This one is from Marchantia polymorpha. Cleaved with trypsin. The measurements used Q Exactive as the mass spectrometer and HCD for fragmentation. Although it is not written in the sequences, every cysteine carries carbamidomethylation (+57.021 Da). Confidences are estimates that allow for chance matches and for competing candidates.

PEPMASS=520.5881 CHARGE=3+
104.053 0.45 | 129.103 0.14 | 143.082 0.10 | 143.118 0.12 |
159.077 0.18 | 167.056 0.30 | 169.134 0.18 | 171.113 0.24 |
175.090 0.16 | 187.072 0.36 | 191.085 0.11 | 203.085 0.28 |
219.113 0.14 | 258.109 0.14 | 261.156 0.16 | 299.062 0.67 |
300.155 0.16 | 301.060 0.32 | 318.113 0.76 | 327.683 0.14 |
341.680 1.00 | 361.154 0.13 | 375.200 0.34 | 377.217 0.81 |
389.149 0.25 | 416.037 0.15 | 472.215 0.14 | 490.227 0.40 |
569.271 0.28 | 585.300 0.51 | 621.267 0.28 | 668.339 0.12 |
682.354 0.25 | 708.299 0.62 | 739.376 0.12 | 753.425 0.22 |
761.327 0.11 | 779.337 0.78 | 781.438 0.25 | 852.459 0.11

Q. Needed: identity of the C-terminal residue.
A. Lysine (K).

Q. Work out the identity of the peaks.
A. {"immonium M": 104.053, "y(1)-18": 129.103, "a(2)": 143.118, "int AS": 159.077, "b(2)": 171.113, "y(3)": 261.156, "b(6)^2+": 341.680, "y(4)": 375.200, "y(5)-18": 472.215, "y(5)": 490.227, "b(5)": 585.300, "y(6)": 621.267, "b(6)": 682.354, "y(7)": 708.299, "y(8)-18": 761.327, "y(8)": 779.337, "b(8)": 852.459}

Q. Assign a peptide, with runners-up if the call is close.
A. {"IGREEPVASMDNGGK": "99%"}

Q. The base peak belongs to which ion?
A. The peak at m/z 341.680 belongs to b(6)^2+, i.e. the first 6 residues (IGREEP), charge 2+.

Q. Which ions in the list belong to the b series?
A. b2, b5, b6 and b8.

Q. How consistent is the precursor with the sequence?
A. The expected m/z is 520.5876, making the error +1.0 ppm.